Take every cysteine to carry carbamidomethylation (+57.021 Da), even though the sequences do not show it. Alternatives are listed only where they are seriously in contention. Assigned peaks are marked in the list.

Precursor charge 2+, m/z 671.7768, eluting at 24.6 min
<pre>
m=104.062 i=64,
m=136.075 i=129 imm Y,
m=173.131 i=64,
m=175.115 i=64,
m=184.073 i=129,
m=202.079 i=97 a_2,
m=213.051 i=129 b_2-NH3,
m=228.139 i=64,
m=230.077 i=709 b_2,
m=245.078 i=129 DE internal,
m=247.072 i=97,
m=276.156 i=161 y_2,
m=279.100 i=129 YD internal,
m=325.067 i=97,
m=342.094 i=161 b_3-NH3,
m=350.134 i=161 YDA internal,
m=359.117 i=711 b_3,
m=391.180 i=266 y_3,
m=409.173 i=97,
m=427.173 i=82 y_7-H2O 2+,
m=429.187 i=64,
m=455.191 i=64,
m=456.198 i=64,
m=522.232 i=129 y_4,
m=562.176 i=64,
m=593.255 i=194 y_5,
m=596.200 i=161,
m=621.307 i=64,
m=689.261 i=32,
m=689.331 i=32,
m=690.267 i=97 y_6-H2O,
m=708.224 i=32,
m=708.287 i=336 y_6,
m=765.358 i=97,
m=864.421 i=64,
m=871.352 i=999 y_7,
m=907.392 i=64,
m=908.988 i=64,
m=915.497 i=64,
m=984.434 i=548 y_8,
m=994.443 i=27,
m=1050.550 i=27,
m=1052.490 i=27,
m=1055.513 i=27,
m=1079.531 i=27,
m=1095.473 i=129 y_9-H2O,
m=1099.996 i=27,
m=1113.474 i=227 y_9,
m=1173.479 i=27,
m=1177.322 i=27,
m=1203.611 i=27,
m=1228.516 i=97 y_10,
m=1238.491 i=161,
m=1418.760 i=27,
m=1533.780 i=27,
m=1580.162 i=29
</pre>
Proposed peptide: NDEIYDAMDEK (0.99)
Modified residues: none | Error: -0.3 ppm | Intensity explained: 73% | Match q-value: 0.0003 | From protein: Bis(5'-adenosyl)-triphosphatase (LOC101489427, A0A1S3E651) | Stretches of unproven order: E10-K11

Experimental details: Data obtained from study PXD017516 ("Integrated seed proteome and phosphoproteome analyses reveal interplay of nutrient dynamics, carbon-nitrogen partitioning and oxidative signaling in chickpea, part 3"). Source species: Cicer arietinum. Protein digestion was performed with trypsin. Spectra from TripleTOF 6600.